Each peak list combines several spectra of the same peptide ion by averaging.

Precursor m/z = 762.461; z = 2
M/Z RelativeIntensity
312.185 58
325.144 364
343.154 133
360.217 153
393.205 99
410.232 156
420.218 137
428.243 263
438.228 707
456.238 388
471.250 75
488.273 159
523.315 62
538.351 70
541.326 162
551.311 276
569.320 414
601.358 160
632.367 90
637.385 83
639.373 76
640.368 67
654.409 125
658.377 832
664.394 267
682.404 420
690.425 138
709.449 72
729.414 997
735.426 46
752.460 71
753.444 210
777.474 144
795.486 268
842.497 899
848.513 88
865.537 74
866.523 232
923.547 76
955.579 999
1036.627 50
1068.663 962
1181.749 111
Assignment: SGPTIILLAGLQGVGK - secure, 99%
Calculated monoisotopic mass: 1522.9083 Da
Explained intensity: 91%
Order taken from the database: S1-G2, P3-T4, G13-K16
Marked peaks: 360.217 [y4], 488.273 [y5], 601.358 [y6], 658.377 [y7], 729.414 [y8], 842.497 [y9], 955.579 [y10], 1068.663 [y11], 1181.749 [y12], 690.425 [y14²⁺], 343.154 [b4], 456.238 [b5], 569.320 [b6], 682.404 [b7], 795.486 [b8], 866.523 [b9], 923.547 [b10], 1036.627 [b11], 471.250 [y5-NH3], 325.144 [b4-H2O], 438.228 [b5-H2O], 551.311 [b6-H2O], 664.394 [b7-H2O], 777.474 [b8-H2O], 848.513 [b9-H2O], 428.243 [a5], 541.326 [a6], 654.409 [a7], 753.444 [p-H2O²⁺], 312.185 [int(PTI)], 538.351 [int(PTIIL)]

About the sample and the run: This one is from Zea mays. Fragmented using CID.